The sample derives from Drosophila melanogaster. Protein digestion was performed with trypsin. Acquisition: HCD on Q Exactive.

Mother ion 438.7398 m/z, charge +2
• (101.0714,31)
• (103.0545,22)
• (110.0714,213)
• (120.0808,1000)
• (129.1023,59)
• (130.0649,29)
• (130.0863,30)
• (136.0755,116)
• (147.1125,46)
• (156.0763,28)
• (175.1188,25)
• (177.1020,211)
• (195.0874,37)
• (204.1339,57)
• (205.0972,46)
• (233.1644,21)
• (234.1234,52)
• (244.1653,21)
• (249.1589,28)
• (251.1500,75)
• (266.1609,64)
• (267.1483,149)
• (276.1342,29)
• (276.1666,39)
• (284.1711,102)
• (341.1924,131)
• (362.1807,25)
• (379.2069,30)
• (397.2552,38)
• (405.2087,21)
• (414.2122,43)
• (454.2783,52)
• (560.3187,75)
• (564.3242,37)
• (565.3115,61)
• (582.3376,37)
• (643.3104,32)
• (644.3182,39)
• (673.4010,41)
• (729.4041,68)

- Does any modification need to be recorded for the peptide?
  The answer is no.

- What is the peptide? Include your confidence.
  FFQLHGK
Match probability: 99%

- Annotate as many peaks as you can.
  120.0808: imm. F | 110.0714: imm. H | 267.1483: a2 | 341.1924: y3 | 251.1500: internal-LH | 729.4041: y6 | 565.3115: y5-NH3 | 129.1023: y1-H2O | 204.1339: y2 | 454.2783: y4 | 147.1125: y1 | 195.0874: internal-HG | 582.3376: y5 | 101.0714: imm. Q | 130.0863: y1-NH3 | 379.2069: internal-QLH | 276.1342: internal-FQ